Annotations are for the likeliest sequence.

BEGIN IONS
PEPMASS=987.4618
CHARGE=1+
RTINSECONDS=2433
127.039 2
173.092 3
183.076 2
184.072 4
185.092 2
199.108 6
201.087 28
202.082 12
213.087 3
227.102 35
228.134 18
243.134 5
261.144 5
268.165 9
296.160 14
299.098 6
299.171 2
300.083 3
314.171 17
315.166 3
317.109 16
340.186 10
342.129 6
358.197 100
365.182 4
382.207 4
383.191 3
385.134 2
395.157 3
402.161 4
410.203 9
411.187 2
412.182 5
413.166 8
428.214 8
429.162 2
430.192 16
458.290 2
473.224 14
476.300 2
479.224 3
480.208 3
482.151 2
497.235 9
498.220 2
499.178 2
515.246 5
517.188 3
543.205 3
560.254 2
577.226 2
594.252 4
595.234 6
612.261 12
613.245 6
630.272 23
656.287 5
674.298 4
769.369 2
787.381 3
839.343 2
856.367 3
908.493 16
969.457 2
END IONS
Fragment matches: y3 358.197 | internal PE 227.102 | b2 201.087 | b6 630.272 | internal IN 228.134 | b3 314.171 | internal INSD 430.192 | internal NSD 317.109 | y4 473.224 | internal NS 202.082 | b6-H2O 612.261 | y3-H2O 340.186 | b4-H2O 410.203 | b5-H2O 497.235 | b4 428.214 | internal PE-CO 199.108 | internal NSD-H2O 299.098 | internal DPE 342.129 | b6-NH3 613.245 | b5 515.246 | y2-H2O 243.134 | y2 261.144 | y6-H2O 656.287 | internal NS-H2O 184.072 | y6 674.298 | b8 856.367 | y7 787.381 | internal DP 213.087 | a2 173.092 | internal INS 315.166 | b5-NH3 498.220 | internal SDPE 429.162 | b8-NH3 839.343 | internal AIN 299.171 | b4-NH3 411.187 | y7-H2O 769.369 | y5 560.254 | precursor-H2O 969.457 | internal DP-CO 185.092
Putative peptide: EAINSDPEL
Assignment confidence: 0.99
Modified residues: none; Formula: C41H66N10O18; Explained intensity: 79%; Species: Homo sapiens; Observed mass: 986.455 Da

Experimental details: Source organism: Homo sapiens. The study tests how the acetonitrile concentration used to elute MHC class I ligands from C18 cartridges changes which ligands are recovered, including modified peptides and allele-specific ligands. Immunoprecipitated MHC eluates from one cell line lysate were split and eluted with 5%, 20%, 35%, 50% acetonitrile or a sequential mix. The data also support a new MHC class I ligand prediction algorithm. Sample details: strain: LP-1; material: cell line MHC class I immunopeptides; extract: 20% acetonitrile C18 elution. Data were acquired on peptides that had not been treated with a protease. MS2 spectra: HCD, acquired on Q Exactive.